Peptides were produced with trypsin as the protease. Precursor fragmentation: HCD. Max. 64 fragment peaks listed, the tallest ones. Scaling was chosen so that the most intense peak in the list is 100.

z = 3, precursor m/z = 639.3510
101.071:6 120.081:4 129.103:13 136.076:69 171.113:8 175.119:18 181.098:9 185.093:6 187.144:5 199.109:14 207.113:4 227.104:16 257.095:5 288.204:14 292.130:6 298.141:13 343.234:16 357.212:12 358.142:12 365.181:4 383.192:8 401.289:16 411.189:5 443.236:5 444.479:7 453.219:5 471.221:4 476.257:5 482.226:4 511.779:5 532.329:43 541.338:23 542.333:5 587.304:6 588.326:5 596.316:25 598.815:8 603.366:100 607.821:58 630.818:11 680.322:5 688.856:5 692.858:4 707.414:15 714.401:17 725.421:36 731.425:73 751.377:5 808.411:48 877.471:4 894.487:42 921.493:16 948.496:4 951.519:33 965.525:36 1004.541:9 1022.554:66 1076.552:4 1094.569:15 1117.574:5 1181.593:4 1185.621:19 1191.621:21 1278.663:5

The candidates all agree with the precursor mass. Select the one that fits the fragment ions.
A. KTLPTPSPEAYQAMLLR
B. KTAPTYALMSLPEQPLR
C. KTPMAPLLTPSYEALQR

A, i.e. KTLPTPSPEAYQAMLLR. Matched b and y ion counts: 21 for A, 3 for B and 2 for C.

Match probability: 0.99
Labelled peaks: imm Q at 101.071, imm Y at 136.076, int(PT-CO) at 171.113, y1 at 175.119, int(PT-H2O) at 181.098, int(PS) at 185.093, int(PT) at 199.109, int(PE) at 227.104, y2 at 288.204, int(YQ) at 292.130, int(PEA) at 298.141, b3 at 343.234, int(PTPS) at 383.192, y3 at 401.289, int(PSPE) at 411.189, b9^2+ at 476.257, int(PSPEA) at 482.226, b10^2+ at 511.779, y4 at 532.329, b5 at 541.338, y10-H2O^2+ at 587.304, y10^2+ at 596.316, y5 at 603.366, b13^2+ at 692.858, b7-H2O at 707.414, y6-NH3 at 714.401, b7 at 725.421, y6 at 731.425, y7-NH3 at 877.471, y7 at 894.487, y8-NH3 at 948.496, b9 at 951.519, y8 at 965.525, b10-H2O at 1004.541, b10 at 1022.554, y9-H2O at 1076.552, y9 at 1094.569, b11 at 1185.621, y10 at 1191.621, y11 at 1278.663